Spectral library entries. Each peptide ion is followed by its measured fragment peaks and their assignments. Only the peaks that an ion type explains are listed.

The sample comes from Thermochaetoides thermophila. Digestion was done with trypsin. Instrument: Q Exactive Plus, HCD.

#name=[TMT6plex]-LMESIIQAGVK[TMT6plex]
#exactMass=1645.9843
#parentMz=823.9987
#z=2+
230.170: 100 [whole tag],
315.259: 9 [a1],
343.252: 31 [b1],
376.274: 51 [y1],
474.296: 8 [b2],
532.367: 14 [y3],
603.337: 13 [b3],
603.403: 10 [y4],
690.372: 12 [b4],
731.461: 10 [y5],
803.453: 12 [b5],
815.490: 12 [precursor-NH3^2],
844.546: 15 [y6],
916.539: 15 [b6],
1173.693: 9 [y9],
1304.741: 9 [y10]
Posterior probability: 99%

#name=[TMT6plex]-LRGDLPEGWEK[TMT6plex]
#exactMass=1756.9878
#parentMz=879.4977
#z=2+
230.169: 100 [whole tag],
376.275: 54 [y1],
499.355: 16 [b2],
505.316: 12 [y2],
654.376: 17 [b4-NH3],
671.402: 66 [b4],
691.866: 12 [b10^2],
748.418: 19 [y4],
784.488: 13 [b5],
870.492: 22 [precursor-H2O^2],
870.990: 94 [precursor-NH3^2],
974.507: 34 [y6],
993.564: 10 [b7-NH3],
1010.578: 16 [b7],
1087.599: 49 [y7],
1382.730: 12 [b10]
Posterior probability: 99%

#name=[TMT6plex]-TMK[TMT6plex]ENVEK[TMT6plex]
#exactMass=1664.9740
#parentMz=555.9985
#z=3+
230.170: 100 [whole tag],
331.217: 16 [b1],
376.275: 35 [y1],
410.262: 10 [b3^2],
474.781: 22 [b4^2],
505.318: 36 [y2],
531.804: 45 [b5^2],
549.996: 28 [precursor-H2O^3],
550.325: 70 [precursor-NH3^3],
581.339: 20 [b6^2],
602.867: 17 [y6^2],
604.390: 13 [y3],
645.859: 34 [b7^2],
668.389: 31 [y7^2],
718.429: 31 [y4],
847.470: 15 [y5]
Posterior probability: 99%